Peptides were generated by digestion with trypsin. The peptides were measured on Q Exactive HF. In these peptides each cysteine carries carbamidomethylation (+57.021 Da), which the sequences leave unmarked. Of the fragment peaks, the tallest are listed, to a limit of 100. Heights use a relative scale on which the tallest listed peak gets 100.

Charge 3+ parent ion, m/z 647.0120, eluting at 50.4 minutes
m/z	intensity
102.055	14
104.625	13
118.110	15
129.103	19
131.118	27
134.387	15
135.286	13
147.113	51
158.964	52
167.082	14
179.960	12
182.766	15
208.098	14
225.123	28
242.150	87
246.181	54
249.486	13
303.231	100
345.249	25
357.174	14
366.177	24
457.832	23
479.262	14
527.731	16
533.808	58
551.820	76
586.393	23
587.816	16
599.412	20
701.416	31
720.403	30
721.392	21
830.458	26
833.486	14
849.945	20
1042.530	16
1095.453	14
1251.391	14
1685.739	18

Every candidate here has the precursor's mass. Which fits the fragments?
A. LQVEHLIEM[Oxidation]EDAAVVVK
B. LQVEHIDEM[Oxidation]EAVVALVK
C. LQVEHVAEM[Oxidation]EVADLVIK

Answer: A

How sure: almost certain, 99%
Interpreted peaks: 102.055 (Imm-E), 129.103 (y1-H2O), 147.113 (y1), 225.123 (b2-NH3), 242.150 (b2), 246.181 (y2), 345.249 (y3), 357.174 (QVE internal), 366.177 (VEH internal), 479.262 (VEHL internal), 586.393 (y6), 701.416 (y7), 720.403 (b6), 830.458 (y8), 833.486 (b7)